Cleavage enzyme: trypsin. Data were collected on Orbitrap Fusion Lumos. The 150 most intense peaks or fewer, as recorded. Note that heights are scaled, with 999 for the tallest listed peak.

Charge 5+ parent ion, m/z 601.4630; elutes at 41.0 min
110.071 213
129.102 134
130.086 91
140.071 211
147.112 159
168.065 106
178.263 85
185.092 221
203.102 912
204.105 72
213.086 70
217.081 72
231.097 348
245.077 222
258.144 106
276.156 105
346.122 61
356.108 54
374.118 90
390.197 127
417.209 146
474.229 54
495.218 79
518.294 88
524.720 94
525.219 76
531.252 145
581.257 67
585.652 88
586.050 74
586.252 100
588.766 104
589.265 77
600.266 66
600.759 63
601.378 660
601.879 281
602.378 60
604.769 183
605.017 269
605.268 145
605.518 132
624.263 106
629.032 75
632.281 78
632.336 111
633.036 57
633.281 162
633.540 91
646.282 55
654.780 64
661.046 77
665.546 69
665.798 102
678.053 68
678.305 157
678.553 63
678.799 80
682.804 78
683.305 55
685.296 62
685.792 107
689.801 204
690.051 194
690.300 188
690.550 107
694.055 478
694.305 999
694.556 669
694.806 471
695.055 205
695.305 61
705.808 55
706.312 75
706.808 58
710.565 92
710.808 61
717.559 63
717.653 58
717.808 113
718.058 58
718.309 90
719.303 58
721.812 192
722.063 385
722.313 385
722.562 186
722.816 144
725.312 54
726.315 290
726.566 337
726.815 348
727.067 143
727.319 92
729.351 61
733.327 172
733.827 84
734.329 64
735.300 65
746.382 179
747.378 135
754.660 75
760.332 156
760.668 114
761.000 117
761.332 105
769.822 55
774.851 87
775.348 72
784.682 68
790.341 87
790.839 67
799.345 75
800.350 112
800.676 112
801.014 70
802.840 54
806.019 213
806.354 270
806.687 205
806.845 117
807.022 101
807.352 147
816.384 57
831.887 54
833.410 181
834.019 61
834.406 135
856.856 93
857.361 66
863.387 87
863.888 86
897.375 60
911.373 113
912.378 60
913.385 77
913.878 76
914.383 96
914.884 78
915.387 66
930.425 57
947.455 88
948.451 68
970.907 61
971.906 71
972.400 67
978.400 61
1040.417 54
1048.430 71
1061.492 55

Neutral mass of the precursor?
The expression (m/z − 1.00728) × 5 evaluates to 3002.279 Da.

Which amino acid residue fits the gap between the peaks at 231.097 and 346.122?
The residue mass of aspartate (D) is 115.027, which matches the gap of 115.025.

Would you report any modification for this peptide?
Yes, oxidation on M13 and deamidation on N17.

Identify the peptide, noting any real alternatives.
TEDEIHEDTAHLM[Oxidation]TTSN[Deamidated]NNSNNKNEK, probability 0.98

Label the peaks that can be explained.
y1 = 147.11, y2 = 276.16, y3 = 390.20, y4 = 518.29, y5 = 632.34, y6 = 746.38, y7 = 833.41, y7(2+) = 417.21, y8 = 947.46, y8(2+) = 474.23, y9 = 1061.49, y9(2+) = 531.25, y10(2+) = 588.77, y11(2+) = 632.28, y12(2+) = 682.80, y13(2+) = 733.33, y14(2+) = 806.85, y15(2+) = 863.39, y20(3+) = 760.33, y21(3+) = 806.02, y25(5+) = 581.26, b2 = 231.10, b3 = 346.12, b6 = 725.31, b13(2+) = 769.82, b16(2+) = 914.38, b17(2+) = 971.91, y1-H2O = 129.10, y1-NH3 = 130.09, y2-H2O = 258.14, y6-NH3 = 729.35, y7-NH3 = 816.38, y8-NH3 = 930.43, y14-CH4SO(2+) = 774.85, b2-H2O = 213.09, a2 = 203.10, int EDE-H2O = 356.11, int EDE = 374.12, int DEIH = 495.22, Imm-H = 110.07, a2 13C = 204.11, y10(2+) 13C = 589.27, y12(2+) 13C = 683.31, y13(2+) 13C = 733.83, y13(2+) 13C2 = 734.33, y20(3+) 13C = 760.67, y20(3+) 13C2 = 761.00, y20(3+) 13C3 = 761.33, y14-CH4SO(2+) 13C = 775.35, y21(3+) 13C = 806.35, y21(3+) 13C2 = 806.69, y21(3+) 13C3 = 807.02, y14(2+) 13C = 807.35, y7 13C = 834.41, y15(2+) 13C = 863.89, b16(2+) 13C = 914.88, b16(2+) 13C2 = 915.39, y8 13C = 948.45, b17(2+) 13C = 972.40